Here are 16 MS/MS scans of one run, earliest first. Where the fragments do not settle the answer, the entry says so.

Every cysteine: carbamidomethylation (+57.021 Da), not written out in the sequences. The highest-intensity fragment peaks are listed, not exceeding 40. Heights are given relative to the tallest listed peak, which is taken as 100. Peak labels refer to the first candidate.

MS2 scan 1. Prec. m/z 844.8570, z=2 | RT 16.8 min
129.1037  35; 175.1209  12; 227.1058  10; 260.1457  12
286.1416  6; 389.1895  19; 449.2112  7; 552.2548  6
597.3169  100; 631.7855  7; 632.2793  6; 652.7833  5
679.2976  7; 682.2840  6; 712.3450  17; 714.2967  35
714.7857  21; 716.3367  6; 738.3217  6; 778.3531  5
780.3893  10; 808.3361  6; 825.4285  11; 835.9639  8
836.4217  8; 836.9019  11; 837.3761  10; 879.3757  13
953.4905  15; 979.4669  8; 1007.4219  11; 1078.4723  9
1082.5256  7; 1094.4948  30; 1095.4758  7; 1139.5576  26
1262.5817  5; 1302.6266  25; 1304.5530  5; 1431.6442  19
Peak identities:
y1 +R	175.1209
y6	679.2976
y7 +E	808.3361
y8 +A	879.3757
y9 +Q	1007.4219
y10 +A	1078.4723
y12 +PE	1304.5530
y12++	652.7833
b7	682.2840
Possible sequences:
1. DPDGPEAQAEACSGER (90%)
Theoretical neutral mass: 1687.6744 Da
Precursor error: +14.8 ppm
Protein's organism: Homo sapiens
Stretches of unproven order: D1-G4, P5-E6, A11-E15

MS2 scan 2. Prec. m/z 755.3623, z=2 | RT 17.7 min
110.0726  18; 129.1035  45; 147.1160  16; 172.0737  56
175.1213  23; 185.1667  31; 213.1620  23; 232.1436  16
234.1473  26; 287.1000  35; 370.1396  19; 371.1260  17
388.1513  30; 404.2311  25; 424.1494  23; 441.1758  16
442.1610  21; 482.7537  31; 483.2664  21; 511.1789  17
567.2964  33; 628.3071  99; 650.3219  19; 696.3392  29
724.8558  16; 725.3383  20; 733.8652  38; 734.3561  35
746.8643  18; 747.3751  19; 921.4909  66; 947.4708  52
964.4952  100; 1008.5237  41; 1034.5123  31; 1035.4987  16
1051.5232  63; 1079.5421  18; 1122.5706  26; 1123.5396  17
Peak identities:
y1 +R	175.1213
y2 +G	232.1436
y4 +TA	404.2311
y5 +Y	567.2964
y6 +E	696.3392
y8 +PK[Carbamyl]	964.4952
y8++	482.7537
y9 +S	1051.5232
y10 +A	1122.5706
b2 +NG	172.0737
b3 +D	287.1000
b4 +T	388.1513
y8-NH3	947.4708
y9-NH3	1034.5123
b4-H2O	370.1396
b4-NH3	371.1260
b5-H2O	441.1758
b5-NH3	442.1610
Possible sequences:
1. NGDTASPK[Carbamyl]EYTAGR (90%)
Theoretical neutral mass: 1508.6855 Da
Precursor error: +16.2 ppm
Protein's organism: Homo sapiens
Stretches of unproven order: N1-G2, P7-K8, T11-A12

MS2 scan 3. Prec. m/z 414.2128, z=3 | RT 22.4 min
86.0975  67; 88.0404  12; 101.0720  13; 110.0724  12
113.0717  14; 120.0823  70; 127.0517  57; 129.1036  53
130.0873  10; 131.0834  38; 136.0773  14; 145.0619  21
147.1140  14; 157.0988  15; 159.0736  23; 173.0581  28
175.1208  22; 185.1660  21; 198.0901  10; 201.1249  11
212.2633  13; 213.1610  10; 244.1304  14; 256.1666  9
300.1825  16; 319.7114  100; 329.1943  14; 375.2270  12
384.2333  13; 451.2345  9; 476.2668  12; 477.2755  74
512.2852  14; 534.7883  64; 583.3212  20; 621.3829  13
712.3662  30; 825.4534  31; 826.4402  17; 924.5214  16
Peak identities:
y1 +R	175.1208
y5++	319.7114
y6++ +E	384.2333
y7++ +W	477.2755
y8++ +D	534.7883
b2 +GD	173.0581
y6-H2O++	375.2270
a2	145.0619
imm L/I	86.0975
imm D	88.0404
Possible sequences:
1. GDDWEPRPLR (99%)
Theoretical neutral mass: 1239.5996 Da
Precursor error: +13.6 ppm
Protein's organism: Homo sapiens
Stretches of unproven order: G1-D2, P6-L9

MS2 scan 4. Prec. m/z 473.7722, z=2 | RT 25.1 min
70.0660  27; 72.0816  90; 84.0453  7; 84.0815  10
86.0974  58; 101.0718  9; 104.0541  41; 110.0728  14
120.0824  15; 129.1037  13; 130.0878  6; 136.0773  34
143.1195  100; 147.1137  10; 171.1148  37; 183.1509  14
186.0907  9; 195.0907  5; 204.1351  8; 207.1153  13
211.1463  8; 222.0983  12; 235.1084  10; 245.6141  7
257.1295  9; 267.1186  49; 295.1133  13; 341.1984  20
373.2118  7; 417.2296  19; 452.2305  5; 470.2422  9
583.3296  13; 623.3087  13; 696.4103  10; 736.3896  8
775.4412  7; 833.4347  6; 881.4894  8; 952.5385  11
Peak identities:
y1 +K	147.1137
y3 +PE	373.2118
y5 +YS	623.3087
y6 +I	736.3896
y7 +P	833.4347
y7++	417.2296
b2 +LP	211.1463
y1-H2O	129.1037
y1-NH3	130.0878
a2	183.1509
imm P	70.0660
imm E-H2O	84.0453
imm K-NH3	84.0815
imm L/I	86.0974
imm Y	136.0773
Possible sequences:
1. LPIYSPEK (85%)
2. something else (15%)
Theoretical neutral mass: 945.5171 Da
Precursor error: +13.4 ppm
Protein's organism: Homo sapiens
Stretches of unproven order: Y4-S5, P6-E7

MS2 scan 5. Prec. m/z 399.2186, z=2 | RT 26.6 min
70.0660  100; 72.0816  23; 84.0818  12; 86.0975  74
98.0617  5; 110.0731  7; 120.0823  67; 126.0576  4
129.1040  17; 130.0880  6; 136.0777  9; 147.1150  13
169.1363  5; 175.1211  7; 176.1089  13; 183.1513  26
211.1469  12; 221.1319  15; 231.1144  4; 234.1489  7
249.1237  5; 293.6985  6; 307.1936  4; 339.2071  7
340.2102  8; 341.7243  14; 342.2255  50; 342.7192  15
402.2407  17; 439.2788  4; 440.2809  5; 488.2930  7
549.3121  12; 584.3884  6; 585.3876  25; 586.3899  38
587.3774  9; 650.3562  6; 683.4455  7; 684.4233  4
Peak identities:
y1 +K	147.1150
y2 +S	234.1489
y4 +PA	402.2407
y5 +F	549.3121
y6 +T	650.3562
b2 +FT	249.1237
y1-H2O	129.1040
y1-NH3	130.0880
b2-H2O	231.1144
a2	221.1319
imm P	70.0660
imm K-NH3	84.0818
imm F	120.0823
Possible sequences:
1. FTFPASK (85%)
2. something else (15%)
Theoretical neutral mass: 796.4119 Da
Precursor error: +13.4 ppm
Protein's organism: Homo sapiens
Stretches of unproven order: P4-A5

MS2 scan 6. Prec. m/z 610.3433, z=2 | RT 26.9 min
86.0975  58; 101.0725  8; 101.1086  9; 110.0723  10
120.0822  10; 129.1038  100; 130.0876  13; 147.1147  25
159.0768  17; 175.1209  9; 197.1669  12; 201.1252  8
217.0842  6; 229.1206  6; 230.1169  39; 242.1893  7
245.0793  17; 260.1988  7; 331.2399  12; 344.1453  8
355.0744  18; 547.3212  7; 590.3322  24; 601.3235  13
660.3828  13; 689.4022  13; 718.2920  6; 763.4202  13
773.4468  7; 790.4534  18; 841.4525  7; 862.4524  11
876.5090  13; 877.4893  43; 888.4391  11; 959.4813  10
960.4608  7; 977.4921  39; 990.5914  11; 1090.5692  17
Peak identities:
y1 +R	175.1209
y6	590.3322
y7 +V	689.4022
y8 +T	790.4534
y9 +S	877.4893
b2 +SA	159.0768
b3 +A	230.1169
imm L/I	86.0975
Possible sequences:
1. SAALSTVGSAISR (99%)
Theoretical neutral mass: 1218.6568 Da
Precursor error: +12.5 ppm
Protein's organism: Homo sapiens
Stretches of unproven order: S1-A2, G8-S12

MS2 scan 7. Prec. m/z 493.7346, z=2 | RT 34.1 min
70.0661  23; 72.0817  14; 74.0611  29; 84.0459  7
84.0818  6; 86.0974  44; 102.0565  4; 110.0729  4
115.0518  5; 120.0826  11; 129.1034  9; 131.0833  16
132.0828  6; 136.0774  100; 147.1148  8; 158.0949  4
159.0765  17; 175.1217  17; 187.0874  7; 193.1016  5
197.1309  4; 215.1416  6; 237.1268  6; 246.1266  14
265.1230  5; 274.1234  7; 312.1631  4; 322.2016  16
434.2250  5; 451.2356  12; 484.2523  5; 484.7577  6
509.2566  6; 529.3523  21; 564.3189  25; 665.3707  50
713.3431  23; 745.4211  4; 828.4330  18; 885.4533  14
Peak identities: none
Possible sequences: unknown

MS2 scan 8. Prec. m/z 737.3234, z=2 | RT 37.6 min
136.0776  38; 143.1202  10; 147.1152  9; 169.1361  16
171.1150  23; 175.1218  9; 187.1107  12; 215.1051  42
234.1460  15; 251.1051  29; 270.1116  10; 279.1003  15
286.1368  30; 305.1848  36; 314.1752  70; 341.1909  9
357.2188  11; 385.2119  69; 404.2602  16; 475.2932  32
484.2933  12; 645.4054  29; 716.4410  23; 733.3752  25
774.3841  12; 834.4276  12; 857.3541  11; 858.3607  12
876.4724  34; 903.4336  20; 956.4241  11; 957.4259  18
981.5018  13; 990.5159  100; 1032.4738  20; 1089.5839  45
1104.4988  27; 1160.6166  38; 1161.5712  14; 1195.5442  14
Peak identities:
y1 +R	175.1218
y6	774.3841
y7 +E	903.4336
y8 +E	1032.4738
y9 +Y	1195.5442
b2 +DY	279.1003
a2	251.1051
imm Y	136.0776
Possible sequences:
1. DYYEESYFTTR (90%)
Theoretical neutral mass: 1472.6096 Da
Precursor error: +15.4 ppm
Protein's organism: Homo sapiens
Stretches of unproven order: D1-Y2, S6-T10

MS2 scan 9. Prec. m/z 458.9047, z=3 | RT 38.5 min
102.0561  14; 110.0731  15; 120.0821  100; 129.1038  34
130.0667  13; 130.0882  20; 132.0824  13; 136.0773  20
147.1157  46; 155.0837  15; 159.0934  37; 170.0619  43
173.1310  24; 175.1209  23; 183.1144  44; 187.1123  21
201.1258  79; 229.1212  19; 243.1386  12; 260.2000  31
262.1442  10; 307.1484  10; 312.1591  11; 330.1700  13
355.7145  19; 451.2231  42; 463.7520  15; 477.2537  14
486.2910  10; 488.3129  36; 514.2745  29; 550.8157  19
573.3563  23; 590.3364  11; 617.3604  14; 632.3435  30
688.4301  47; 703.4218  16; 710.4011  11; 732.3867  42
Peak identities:
y1 +R	175.1209
y4 +WLV	573.3563
y5++ +H	355.7145
y7++ +SE	463.7520
y8++ +T	514.2745
a1	102.0561
imm H	110.0731
imm F	120.0821
imm W	159.0934
Possible sequences:
1. EAFTSEHWLVR (80%)
2. something else (20%)

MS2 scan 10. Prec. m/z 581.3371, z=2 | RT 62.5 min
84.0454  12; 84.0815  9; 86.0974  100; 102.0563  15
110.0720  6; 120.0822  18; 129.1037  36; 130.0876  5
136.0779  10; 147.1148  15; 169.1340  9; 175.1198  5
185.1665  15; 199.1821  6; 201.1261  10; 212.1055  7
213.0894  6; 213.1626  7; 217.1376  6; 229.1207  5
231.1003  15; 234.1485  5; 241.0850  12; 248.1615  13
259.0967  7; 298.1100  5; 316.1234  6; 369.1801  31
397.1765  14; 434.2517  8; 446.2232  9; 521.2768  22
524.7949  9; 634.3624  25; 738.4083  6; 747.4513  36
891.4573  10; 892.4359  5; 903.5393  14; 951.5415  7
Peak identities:
y1 +K	147.1148
y2 +S	234.1485
y6	738.4083
y9++ +PNV	524.7949
y1-H2O	129.1037
y1-NH3	130.0876
imm E-H2O	84.0454
imm K-NH3	84.0815
imm L/I	86.0974
imm E	102.0563
imm Y	136.0779
Possible sequences:
1. LPNVYEVISK (65%)
2. something else (35%)

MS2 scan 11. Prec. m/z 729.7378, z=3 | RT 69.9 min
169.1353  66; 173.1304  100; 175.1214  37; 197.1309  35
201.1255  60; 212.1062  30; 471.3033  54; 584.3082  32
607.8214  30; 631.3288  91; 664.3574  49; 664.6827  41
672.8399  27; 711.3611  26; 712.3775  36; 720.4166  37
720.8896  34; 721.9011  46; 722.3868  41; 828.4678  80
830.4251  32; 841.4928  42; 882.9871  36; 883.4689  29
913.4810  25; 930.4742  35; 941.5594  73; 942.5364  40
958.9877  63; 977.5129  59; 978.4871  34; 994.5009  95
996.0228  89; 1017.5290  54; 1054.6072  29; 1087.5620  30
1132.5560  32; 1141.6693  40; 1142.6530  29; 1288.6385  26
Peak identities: none
Possible sequences: unassigned

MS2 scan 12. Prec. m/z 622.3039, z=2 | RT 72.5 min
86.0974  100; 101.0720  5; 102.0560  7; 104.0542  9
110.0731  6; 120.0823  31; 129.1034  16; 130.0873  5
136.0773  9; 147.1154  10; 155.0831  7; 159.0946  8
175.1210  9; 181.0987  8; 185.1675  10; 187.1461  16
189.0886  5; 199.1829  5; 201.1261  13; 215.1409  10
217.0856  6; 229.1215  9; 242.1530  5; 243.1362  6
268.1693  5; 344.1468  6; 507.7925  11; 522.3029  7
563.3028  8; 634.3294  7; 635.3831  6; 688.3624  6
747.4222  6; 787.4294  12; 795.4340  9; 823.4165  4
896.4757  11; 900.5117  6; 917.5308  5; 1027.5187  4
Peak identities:
y1 +R	175.1210
y4 +FLS	522.3029
y5 +L	635.3831
y6 +C	795.4340
y7 +T	896.4757
y8 +M	1027.5187
b2 +DT	217.0856
a2	189.0886
internal LS	201.1261
imm L/I	86.0974
imm M	104.0542
imm F	120.0823
Possible sequences:
1. DTMTCLFLSR (99%)
Theoretical neutral mass: 1242.5737 Da
Precursor error: +15.7 ppm
Protein's organism: Homo sapiens
Stretches of unproven order: D1-T2, F7-S9

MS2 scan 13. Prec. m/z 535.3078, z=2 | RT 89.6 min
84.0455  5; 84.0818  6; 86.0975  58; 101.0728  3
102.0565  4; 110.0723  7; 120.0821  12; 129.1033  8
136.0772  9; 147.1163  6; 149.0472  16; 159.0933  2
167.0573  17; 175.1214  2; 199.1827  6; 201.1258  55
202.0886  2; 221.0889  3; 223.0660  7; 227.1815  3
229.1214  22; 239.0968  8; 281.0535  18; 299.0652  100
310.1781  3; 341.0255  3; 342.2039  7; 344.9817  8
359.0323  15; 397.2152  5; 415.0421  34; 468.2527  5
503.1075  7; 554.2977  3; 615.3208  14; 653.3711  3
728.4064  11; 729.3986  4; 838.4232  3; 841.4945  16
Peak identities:
y1 +K	147.1163
y2 +Y	310.1781
y3 +S	397.2152
y4 +A	468.2527
y5 +F	615.3208
y6 +L	728.4064
y7 +L	841.4945
b2 +DI	229.1214
b3 +L	342.2039
y1-H2O	129.1033
a2	201.1258
imm K-NH3	84.0818
imm L/I	86.0975
imm F	120.0821
imm Y	136.0772
Possible sequences:
1. DILLFASYK (99%)
Theoretical neutral mass: 1068.5855 Da
Precursor error: +14.5 ppm
Protein's organism: Homo sapiens
Stretches of unproven order: D1-I2

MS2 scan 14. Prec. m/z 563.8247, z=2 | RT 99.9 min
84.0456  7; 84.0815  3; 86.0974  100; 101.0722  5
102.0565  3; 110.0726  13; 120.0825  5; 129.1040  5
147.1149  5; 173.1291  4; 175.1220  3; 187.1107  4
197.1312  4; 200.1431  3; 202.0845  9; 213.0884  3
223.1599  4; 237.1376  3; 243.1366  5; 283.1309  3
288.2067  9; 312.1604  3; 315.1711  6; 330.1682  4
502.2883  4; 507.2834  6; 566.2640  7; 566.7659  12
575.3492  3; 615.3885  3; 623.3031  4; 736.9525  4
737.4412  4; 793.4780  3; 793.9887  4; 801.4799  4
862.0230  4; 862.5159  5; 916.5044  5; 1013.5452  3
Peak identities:
y1 +R	175.1220
y2 +L	288.2067
y5 +IVD	615.3885
y6 +W	801.4799
y7 +D	916.5044
y8 +P	1013.5452
y8++	507.2834
y4-NH3++	243.1366
internal PD	213.0884
imm L/I	86.0974
Possible sequences:
1. IPDWIVDLR (85%)
2. something else (15%)
Theoretical neutral mass: 1125.6182 Da
Precursor error: +14.7 ppm
Protein's organism: Homo sapiens
Stretches of unproven order: I5-D7

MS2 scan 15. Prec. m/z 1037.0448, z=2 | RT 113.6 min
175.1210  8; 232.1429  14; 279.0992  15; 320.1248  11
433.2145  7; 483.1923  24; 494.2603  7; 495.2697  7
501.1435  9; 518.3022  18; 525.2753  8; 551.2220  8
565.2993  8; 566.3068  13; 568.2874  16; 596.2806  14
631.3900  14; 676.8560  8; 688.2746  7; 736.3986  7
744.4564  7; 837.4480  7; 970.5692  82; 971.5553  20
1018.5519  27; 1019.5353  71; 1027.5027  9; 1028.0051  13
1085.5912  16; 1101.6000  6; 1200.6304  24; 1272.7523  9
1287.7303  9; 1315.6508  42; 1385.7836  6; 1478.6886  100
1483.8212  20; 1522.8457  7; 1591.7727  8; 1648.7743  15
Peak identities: none
Possible sequences: unassigned

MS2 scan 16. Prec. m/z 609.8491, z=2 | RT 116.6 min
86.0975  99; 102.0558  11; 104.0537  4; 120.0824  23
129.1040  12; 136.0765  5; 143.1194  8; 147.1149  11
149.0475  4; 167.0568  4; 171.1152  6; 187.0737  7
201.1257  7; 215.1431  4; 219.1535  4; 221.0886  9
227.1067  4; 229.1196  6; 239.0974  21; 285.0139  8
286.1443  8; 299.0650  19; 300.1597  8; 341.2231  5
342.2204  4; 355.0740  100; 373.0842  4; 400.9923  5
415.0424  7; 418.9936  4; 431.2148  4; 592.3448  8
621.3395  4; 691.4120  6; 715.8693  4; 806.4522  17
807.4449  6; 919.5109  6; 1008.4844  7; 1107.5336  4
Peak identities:
y1 +K	147.1149
y7	806.4522
b2 +EG	187.0737
b3 +L	300.1597
y1-H2O	129.1040
a1	102.0558
internal GL-CO	143.1194
internal GL	171.1152
internal LD-CO	201.1257
internal LD	229.1196
imm L/I	86.0975
imm F	120.0824
Possible sequences:
1. EGLLDVFQAVK (90%)
Theoretical neutral mass: 1217.6656 Da
Precursor error: +14.8 ppm
Protein's organism: Homo sapiens
Stretches of unproven order: E1-G2, D5-V10

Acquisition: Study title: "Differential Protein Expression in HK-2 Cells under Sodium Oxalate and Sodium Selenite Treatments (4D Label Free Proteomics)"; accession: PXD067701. The sample was prepared from Homo sapiens. Recorded for this sample: strain: HK-2; material: cells. Proteins were digested with trypsin. Instrument: Q Exactive; fragmentation: HCD.